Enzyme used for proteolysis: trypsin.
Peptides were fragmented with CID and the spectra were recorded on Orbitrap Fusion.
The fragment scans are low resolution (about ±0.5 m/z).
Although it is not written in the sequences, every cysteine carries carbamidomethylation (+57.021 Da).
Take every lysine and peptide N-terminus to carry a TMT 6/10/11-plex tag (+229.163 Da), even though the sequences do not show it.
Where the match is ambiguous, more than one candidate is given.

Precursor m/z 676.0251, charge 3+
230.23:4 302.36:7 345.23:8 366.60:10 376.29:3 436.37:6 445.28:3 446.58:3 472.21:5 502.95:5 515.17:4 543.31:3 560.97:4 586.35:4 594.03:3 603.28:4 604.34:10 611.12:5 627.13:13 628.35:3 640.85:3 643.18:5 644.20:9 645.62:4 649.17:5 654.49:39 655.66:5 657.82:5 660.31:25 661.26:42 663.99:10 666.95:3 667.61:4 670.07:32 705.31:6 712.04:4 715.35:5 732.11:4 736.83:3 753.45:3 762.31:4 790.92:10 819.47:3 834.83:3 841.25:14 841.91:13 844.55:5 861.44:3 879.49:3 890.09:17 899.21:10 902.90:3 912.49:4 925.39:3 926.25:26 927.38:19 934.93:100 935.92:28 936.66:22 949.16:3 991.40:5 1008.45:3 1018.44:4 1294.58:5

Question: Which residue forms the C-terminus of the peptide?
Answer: Arginine, written R.

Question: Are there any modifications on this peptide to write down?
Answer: No reportable modification.

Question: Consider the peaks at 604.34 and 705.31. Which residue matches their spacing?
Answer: Delta = 100.97; match: threonine (T) (residue mass 101.05).

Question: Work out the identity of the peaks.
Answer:
y9^2: 661.26
p-H2O^3: 670.07
b13^2: 926.25
y13^2: 841.25
b4: 604.34
y4^2: 366.60
y12^2: 790.92
b1: 345.23
b5: 705.31
b10: 1294.58
y5-NH3: 844.55
b8: 1018.44
y3: 603.28
y10^2: 712.04
y6: 1008.45
y5: 861.44

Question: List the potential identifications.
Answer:
  DTGTTGQQFEEAKR 99%

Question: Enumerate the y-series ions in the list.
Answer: y3, y4, y5, y6, y9, y10, y12 and y13.

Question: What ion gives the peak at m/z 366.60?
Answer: The identity of the m/z 366.60 peak is y4^2: the last 4 residues (EAKR), charge 2+.